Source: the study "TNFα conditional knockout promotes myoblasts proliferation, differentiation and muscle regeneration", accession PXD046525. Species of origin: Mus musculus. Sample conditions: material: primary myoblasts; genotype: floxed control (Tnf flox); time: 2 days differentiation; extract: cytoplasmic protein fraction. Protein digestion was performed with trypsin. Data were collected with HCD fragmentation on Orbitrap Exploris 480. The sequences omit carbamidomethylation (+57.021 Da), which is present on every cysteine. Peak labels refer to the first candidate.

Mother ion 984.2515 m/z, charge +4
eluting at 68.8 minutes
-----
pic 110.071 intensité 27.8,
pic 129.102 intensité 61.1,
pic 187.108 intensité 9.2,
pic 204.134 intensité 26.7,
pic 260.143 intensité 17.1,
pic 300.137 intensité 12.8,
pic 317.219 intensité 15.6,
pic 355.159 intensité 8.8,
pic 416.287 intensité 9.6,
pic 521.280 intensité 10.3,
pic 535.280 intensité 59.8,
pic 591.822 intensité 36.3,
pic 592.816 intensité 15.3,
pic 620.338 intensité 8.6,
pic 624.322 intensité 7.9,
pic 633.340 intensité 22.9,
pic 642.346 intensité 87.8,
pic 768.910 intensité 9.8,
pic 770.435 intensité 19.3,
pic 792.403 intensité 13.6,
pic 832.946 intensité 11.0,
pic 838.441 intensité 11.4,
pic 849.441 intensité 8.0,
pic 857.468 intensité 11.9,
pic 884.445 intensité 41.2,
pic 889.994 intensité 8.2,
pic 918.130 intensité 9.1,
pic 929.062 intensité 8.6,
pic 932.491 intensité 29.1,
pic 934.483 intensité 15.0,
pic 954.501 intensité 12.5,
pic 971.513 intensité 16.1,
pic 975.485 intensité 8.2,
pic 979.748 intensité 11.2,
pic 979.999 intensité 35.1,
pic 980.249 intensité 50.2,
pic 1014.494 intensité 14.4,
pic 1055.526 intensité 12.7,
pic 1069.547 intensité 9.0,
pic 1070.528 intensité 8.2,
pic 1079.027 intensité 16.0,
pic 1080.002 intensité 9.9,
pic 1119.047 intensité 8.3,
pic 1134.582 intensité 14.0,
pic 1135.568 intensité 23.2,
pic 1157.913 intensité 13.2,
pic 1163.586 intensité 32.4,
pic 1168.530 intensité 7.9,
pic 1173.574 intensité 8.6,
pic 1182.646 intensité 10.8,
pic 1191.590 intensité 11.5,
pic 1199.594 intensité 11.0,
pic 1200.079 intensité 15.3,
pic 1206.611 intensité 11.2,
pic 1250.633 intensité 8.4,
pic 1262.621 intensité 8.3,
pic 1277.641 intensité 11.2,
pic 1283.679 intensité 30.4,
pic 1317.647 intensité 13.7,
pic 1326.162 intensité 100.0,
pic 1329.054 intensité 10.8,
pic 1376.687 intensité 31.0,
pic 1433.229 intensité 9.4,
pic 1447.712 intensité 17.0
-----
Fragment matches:
204.134  y2 +GK
317.219  y3 +I
416.287  y4 +V
770.435  y7 +PQE
857.468  y8 +S
971.513  y9 +N
1134.582  y10 +Y
1262.621  y11 +Q
1447.712  y13 +GQ
849.441  y15 2+ +HL
1014.494  y19 2+
1079.027  y20 2+ +E
1135.568  y21 2+ +L
1199.594  y22 2+ +Q
1277.641  y24 2+ +GV
1326.162  y25 2+ +P
884.445  y25 3+
1376.687  y26 2+ +T
918.130  y26 3+
1433.229  y27 2+ +L
1163.586  y32 3+
187.108  b2 +VS
932.491  b8
1069.547  b9 +H
535.280  b9 2+
1182.646  b10 +L
591.822  b10 2+
1283.679  b11 +T
642.346  b11 2+
768.910  b14 2+ +PGV
832.946  b15 2+ +Q
1055.526  b29 3+
1173.574  b32 3+ +PQE
1206.611  b33 3+ +V
129.102  y1-H2O
954.501  y9-NH3
1317.647  y25-NH3 2+
300.137  b3-H2O
633.340  b11-H2O 2+
979.748  parent-H2O 4+
979.999  parent-NH3 4+
260.143  internal MK
355.159  internal PQE
110.071  imm H
980.249  parent-NH3 4+ iso1
Candidate: VSMKPEFLHLTPGVQLETGGDHLGQQYNSPQEVIGK (prob. 0.99)
Modifications: none; Elemental formula: C174H273N47O55S; Calculated mass: 3932.9731 Da; Precursor error: +1.0 ppm; Share of listed intensity explained: 84%; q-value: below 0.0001; Protein: Uridine 5'-monophosphate synthase (Umps, P13439); Taxon: Mus musculus; Measured neutral mass: 3932.977 Da